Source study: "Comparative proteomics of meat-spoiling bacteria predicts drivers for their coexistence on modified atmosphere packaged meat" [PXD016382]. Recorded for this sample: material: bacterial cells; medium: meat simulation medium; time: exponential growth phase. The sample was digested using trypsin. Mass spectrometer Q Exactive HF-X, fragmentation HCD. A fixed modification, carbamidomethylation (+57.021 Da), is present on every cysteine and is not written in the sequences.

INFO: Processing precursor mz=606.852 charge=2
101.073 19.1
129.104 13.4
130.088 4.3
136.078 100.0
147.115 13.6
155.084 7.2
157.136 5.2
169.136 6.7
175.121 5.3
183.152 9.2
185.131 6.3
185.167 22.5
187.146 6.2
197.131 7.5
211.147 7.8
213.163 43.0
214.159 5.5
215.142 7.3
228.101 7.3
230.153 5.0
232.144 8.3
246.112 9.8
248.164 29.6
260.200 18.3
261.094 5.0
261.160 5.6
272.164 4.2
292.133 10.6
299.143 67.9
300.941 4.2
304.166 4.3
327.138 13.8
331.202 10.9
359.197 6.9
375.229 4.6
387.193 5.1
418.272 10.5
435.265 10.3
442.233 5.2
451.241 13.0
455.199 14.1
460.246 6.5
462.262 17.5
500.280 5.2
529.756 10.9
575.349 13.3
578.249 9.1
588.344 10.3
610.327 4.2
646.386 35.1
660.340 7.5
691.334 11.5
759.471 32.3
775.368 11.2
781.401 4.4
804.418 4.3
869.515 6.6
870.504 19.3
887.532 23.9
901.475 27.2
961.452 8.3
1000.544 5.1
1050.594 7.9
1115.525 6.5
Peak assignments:
- 147.115: y1 +K
- 261.160: y2 +N
- 578.249: y5 +SDD
- 691.334: y6 +I
- 804.418: y7 +I
- 901.475: y8 +P
- 451.241: y8^2
- 1000.544: y9 +V
- 213.163: b2 +LV
- 129.104: y1-18
- 130.088: y1-17
- 442.233: y8-18^2
- 185.167: a2
Proposed sequence: LVVPIISDDNK
Probability: 99%
Chemical formula: C54H93N13O18
Calculated mass: 1211.6762 Da
Bonds covered: 7 of 10
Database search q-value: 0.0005
From protein: histidine kinase (walK, A0A5E9H107)
Organism: Carnobacterium divergens
Looks chimeric with: YYQIALSDLK/2 at m/z 607.33, with y2 260.200, b2 327.138, y3 375.229, b3 455.199, y4 462.262, y5 575.349, y6 646.386, y7 759.471, y8 887.532, y9 1050.594